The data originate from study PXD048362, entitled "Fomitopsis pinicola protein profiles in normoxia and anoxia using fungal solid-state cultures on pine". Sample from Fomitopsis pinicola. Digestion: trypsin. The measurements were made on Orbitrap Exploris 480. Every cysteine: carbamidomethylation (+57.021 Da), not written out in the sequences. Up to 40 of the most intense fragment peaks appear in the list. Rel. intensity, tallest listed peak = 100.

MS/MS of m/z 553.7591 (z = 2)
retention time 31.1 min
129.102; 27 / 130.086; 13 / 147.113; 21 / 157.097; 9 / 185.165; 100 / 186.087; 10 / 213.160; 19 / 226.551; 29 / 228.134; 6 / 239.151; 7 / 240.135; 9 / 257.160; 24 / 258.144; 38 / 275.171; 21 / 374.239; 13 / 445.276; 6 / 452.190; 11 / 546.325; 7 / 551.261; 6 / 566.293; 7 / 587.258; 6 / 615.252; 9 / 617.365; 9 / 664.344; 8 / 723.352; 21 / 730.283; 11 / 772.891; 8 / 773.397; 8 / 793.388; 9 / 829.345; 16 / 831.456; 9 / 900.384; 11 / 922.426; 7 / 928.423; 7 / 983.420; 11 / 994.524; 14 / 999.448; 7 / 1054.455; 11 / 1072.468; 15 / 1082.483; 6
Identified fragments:
ion	m/z
a2	157.097
y6	664.344
y7	793.388
y8	922.426
Candidates:
  SPEEAFEAAR (prob. 0.90)
Formula: C47H71N13O18
Calculated monoisotopic mass: 1105.5040 Da
Mass error: -0.3 ppm
Bond coverage: 3 of 9
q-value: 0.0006
Order not shown by the fragments: S1-P2, A5-R10
Likely also present: IVGQEHYDVATAVQK [z=3] - y1 147.113, b2 213.160, y2 275.171, y3 374.239, y4 445.276, y5 546.325, y6 617.365, y8 831.456, y9 994.524